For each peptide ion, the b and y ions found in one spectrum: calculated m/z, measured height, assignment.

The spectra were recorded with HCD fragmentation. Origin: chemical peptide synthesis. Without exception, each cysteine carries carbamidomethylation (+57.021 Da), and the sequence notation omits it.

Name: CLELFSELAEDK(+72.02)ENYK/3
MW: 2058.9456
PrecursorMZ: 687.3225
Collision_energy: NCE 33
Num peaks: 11
147.113 287 y1
310.176 264 y2
377.193 35 y5++
424.219 477 y3
534.746 31 y8++
553.262 405 y4
753.378 428 y5
868.405 835 y6
997.447 999 y7
1068.484 911 y8
1181.568 128 y9

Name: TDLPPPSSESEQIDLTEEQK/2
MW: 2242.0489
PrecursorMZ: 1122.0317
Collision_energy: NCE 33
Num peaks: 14
147.113 80 y1
217.082 145 b2
275.171 131 y2
330.166 134 b3
404.214 124 y3
533.257 131 y4
634.304 195 y5
747.388 164 y6
860.400 119 y15++
908.926 999 y16++
957.452 976 y17++
975.499 126 y8
1719.792 190 y15
1816.845 135 y16

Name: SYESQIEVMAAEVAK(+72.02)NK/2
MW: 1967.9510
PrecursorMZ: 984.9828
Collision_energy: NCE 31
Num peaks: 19
147.113 808 y1
251.103 818 b2
261.156 299 y2
380.145 474 b3
461.272 999 y3
532.309 667 y4
595.236 209 b5
631.377 605 y5
760.420 231 y6
831.457 489 y7
936.431 350 b8
1033.535 355 y9
1067.471 114 b9
1132.603 237 y10
1209.546 78 b11
1261.646 651 y11
1374.730 185 y12
1508.694 185 b14
1881.926 74 y16

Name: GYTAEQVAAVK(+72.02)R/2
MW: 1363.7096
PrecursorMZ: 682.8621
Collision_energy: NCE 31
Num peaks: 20
175.119 292 y1
221.092 314 b2
322.140 275 b3
375.235 227 y2
393.177 103 b4
474.303 220 y3
522.219 87 b5
545.341 400 y4
572.820 5 y10++
616.378 999 y5
650.278 42 b6
654.351 2 y11++
715.446 522 y6
749.346 48 b7
843.505 482 y7
891.421 29 b9
972.547 419 y8
1043.584 295 y9
1144.632 76 y10
1190.605 3 b11

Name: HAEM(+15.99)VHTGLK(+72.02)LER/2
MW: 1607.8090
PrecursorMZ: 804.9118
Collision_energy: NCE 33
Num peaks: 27
175.119 264 y1
209.103 821 b2
304.162 63 y2
338.146 201 b3
417.246 66 y3
485.181 135 b4
513.291 65 y8++
562.825 30 y9++
584.250 166 b5
596.793 46 b10++
617.362 99 y4
636.342 27 y10++
700.864 116 y11++
721.309 85 b6
730.446 31 y5
736.382 189 y12++
787.467 533 y6
822.356 29 b7
888.515 567 y7
992.462 21 b9
1025.574 999 y8
1124.642 369 y9
1192.578 20 b10
1271.678 82 y10
1400.720 176 y11
1434.705 30 b12
1471.757 58 y12

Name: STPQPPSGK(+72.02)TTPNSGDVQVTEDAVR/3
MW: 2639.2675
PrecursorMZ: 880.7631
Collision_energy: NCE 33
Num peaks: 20
175.119 745 y1
189.087 63 b2
345.224 384 y3
414.198 220 b4
460.251 188 y4
589.294 131 y5
683.336 122 b13++
690.342 783 y6
743.860 324 y14++
789.410 649 y7
917.469 653 y8
1016.537 414 y9
1053.521 82 b10
1114.046 999 y21++
1131.564 117 y10
1154.569 117 b11
1188.585 237 y11
1275.618 351 y12
1389.661 106 y13
1486.713 480 y14

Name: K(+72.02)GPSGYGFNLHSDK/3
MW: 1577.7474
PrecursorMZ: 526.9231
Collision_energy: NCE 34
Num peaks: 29
147.113 552 y1
243.619 67 y4++
258.145 624 b2
262.140 225 y2
300.161 36 y5++
349.172 764 y3
355.198 101 b3
357.182 220 y6++
430.717 117 y7++
442.230 85 b4
459.227 190 y8++
486.231 855 y4
499.251 482 b5
540.759 99 y9++
569.270 242 y10++
599.315 454 y5
612.786 208 y11++
661.312 378 y12++
662.314 200 b6
689.823 156 y13++
713.358 716 y6
719.336 210 b7
860.426 300 y7
866.404 71 b8
917.448 999 y8
980.447 48 b9
1080.511 225 y9
1137.532 496 y10
1224.564 707 y11

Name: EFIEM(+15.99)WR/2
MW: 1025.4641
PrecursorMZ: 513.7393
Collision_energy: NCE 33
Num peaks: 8
175.119 352 y1
277.118 190 b2
361.198 266 y2
375.684 57 y5++
508.234 375 y3
637.276 999 y4
750.360 495 y5
897.429 22 y6

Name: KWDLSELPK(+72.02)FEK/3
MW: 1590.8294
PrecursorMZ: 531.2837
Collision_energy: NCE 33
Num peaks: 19
147.113 88 y1
158.094 37 b2++
276.155 34 y2
312.174 14 y4++
315.182 13 b2
360.700 390 y5++
417.242 31 y6++
423.224 186 y3
430.208 53 b3
525.279 11 y8++
543.293 87 b4
623.340 138 y4
630.325 69 b5
720.393 999 y5
732.374 43 y11++
759.367 405 b6
833.477 69 y6
872.451 41 b7
962.519 16 y7

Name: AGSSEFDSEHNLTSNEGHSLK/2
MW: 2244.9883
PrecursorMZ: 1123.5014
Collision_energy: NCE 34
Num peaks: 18
147.113 359 y1
216.098 265 b3
347.229 999 y3
484.288 503 y4
541.309 679 y5
670.352 408 y6
694.268 307 b7
871.427 731 y8
972.474 623 y9
1047.401 673 b10
1085.559 478 y10
1161.444 420 b11
1199.601 777 y11
1274.528 499 b12
1336.660 672 y12
1375.576 221 b13
1552.735 374 y14
1762.715 261 b17